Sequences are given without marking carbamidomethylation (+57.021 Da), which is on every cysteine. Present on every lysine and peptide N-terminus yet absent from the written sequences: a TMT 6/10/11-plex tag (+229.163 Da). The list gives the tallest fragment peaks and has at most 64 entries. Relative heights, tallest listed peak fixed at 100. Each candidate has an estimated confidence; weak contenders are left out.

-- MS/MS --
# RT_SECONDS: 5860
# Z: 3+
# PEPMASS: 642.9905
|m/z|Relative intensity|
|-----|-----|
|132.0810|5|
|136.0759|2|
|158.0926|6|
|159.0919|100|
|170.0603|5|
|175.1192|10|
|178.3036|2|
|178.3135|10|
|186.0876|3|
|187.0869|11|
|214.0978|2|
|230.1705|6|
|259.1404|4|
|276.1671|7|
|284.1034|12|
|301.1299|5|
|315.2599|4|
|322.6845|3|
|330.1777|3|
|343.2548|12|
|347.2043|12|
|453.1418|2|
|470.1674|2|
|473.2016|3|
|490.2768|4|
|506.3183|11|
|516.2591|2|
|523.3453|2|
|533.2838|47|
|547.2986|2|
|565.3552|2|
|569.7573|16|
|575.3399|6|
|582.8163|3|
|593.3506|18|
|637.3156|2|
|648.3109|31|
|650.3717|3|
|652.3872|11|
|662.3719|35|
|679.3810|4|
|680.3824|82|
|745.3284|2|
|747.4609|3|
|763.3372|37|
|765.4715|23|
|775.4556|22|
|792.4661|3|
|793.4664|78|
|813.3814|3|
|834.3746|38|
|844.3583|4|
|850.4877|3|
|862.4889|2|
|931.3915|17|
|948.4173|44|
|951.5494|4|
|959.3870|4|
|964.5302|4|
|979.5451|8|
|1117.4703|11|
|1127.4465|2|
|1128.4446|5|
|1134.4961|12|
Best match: LYSSLWNADDWATR (90%) / IYSSLWNADDWATR (5%)
Molecular formula: C85[13C]4H128N21[15N]O26
Error: +1.1 ppm
Intensity explained: 85%
Bonds covered: 13 of 13
Residues the ladder does not order: none
Assigned peaks, taking the likeliest candidate:
ion	m/z
y1 +R	175.1192
y2 +T	276.1671
y3 +A	347.2043
y4 +W	533.2838
y5 +D	648.3109
y6 +D	763.3372
y7 +A	834.3746
y8 +N	948.4173
y9 +W	1134.4961
b1 +L	343.2548
b2 +Y	506.3183
b3 +S	593.3506
b4 +S	680.3824
b5 +L	793.4664
b6 +W	979.5451
y1-NH3	158.0926
y2-NH3	259.1404
y3-NH3	330.1777
y4-NH3	516.2591
y6-H2O	745.3284
y8-NH3	931.3915
y9-NH3	1117.4703
b3-H2O	575.3399
b4-H2O	662.3719
b5-H2O	775.4556
a1	315.2599
a3	565.3552
a4	652.3872
a5	765.4715
a6	951.5494
p-NH3³⁺	637.3156
int(NA)	186.0876
int(WN)	301.1299
imm(Y)	136.0759
imm(W)	159.0919
intact tag	230.1705

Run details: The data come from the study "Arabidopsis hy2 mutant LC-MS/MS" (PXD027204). The biological source of the sample is Arabidopsis thaliana. Recorded for this sample: strain: Col-4; material: seedlings; genotype: wild type; medium: half-strength Murashige and Skoog, 1% sucrose, agar; fraction: 5. Protein cleavage by trypsin. Peptides were fragmented with HCD and the spectra were recorded on Orbitrap Fusion Lumos.